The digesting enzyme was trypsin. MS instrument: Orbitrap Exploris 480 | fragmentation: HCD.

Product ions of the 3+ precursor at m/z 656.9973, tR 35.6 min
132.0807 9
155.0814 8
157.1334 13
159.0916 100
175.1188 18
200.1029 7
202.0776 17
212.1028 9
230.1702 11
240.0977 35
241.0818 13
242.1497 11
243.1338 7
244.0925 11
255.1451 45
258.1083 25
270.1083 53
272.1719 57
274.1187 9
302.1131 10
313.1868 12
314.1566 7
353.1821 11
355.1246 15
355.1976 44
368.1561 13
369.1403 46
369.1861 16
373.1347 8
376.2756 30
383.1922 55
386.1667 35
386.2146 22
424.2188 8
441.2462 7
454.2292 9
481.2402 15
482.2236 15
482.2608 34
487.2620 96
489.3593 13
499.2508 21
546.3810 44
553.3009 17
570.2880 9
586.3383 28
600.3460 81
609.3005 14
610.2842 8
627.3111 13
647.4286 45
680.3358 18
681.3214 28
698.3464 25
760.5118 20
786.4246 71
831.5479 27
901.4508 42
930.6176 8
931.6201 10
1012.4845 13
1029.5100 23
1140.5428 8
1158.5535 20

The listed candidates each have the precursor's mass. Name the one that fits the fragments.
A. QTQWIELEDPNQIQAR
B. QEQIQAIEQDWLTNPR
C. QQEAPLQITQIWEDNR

Answer B: QEQIQAIEQDWLTNPR. The b and y ions that match come to 1 for A, 14 for B and 2 for C.

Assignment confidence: 0.99
Fragment matches: 175.12: y1, 272.17: y2, 386.21: y3, 487.26: y4, 600.35: y5, 786.42: y6, 901.45: y7, 1029.51: y8, 1158.55: y9, 258.11: b2, 386.17: b3, 499.25: b4, 627.31: b5, 698.35: b6, 255.15: y2-NH3, 369.19: y3-NH3, 1012.48: y8-NH3, 1140.54: y9-H2O, 240.10: b2-H2O, 241.08: b2-NH3, 368.16: b3-H2O, 369.14: b3-NH3, 481.24: b4-H2O, 482.22: b4-NH3, 609.30: b5-H2O, 610.28: b5-NH3, 680.34: b6-H2O, 681.32: b6-NH3, 200.10: internal-QA, 212.10: internal-NP, 242.15: internal-QI, 243.13: internal-IE, 244.09: internal-QD, 274.12: internal-DW-CO, 302.11: internal-DW, 313.19: internal-IQA, 355.12: internal-EQD-H2O, 373.13: internal-EQD, 441.25: internal-QIQA, 159.09: immonium W